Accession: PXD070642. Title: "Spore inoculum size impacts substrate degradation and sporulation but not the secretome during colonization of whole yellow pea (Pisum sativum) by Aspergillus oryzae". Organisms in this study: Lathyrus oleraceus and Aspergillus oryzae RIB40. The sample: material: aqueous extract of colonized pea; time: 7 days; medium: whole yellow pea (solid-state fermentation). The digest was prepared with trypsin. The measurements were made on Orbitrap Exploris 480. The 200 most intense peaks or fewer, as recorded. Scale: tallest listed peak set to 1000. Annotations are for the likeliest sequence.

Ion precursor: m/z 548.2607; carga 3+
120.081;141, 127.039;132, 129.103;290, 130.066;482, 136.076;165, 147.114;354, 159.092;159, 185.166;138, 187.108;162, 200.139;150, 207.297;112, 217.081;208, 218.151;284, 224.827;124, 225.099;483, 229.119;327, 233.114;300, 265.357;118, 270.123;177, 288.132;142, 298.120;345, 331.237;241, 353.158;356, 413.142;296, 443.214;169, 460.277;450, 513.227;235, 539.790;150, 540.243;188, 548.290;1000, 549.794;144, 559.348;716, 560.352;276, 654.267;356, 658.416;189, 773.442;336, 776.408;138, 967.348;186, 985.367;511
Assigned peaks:
129.103 y1-H2O
147.114 y1
159.092 imm. W
200.139 y2-H2O
217.081 internal DT
218.151 y2
225.099 b2
229.119 internal VE
270.123 b4++
331.237 y3
353.158 b3
443.214 internal DVVE
460.277 y4
559.348 y5
560.352 y5 13C
654.267 b5
658.416 y6
773.442 y7
967.348 b8-H2O
985.367 b8
Candidate: SHQWDTDDVVEIAK, secure
Modifications: none
Chemical formula: C71H107N19O26
Monoisotopic mass: 1641.7635 Da
Mass error: -1.9 ppm
Share of listed intensity explained: 58%
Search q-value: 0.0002
Source protein: Adenosine kinase (AO090009000617, Q2UTS1)
Measured neutral mass: 1641.760 Da
Order not fixed by the main ion series: S1-H2, T6-D7